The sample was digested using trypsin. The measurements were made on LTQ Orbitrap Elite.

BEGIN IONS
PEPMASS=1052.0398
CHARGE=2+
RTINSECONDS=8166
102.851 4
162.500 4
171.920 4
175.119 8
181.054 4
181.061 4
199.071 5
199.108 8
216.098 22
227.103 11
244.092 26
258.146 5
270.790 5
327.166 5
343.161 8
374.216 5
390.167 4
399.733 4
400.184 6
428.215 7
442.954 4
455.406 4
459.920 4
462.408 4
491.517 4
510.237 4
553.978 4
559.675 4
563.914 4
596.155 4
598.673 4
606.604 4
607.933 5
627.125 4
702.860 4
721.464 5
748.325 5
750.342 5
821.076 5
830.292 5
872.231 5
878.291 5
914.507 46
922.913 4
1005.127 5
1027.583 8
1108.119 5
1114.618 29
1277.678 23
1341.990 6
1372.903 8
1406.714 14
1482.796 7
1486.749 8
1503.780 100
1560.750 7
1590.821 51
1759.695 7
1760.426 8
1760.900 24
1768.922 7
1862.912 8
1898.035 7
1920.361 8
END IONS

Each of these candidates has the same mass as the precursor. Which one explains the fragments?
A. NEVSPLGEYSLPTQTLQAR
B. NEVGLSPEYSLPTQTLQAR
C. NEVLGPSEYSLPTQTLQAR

B

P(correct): 0.99
Peaks accounted for: 175.12: y1; 374.22: y3; 914.51: y8; 1027.58: y9; 1114.62: y10; 1277.68: y11; 1406.71: y12; 1503.78: y13; 1590.82: y14; 1760.90: y16; 244.09: b2; 343.16: b3; 400.18: b4; 1486.75: y13-17; 216.10: a2; 199.11: internal-PT; 227.10: internal-PE; 258.15: internal-GLS; 327.17: internal-PTQ; 390.17: internal-PEY; 428.22: internal-PTQT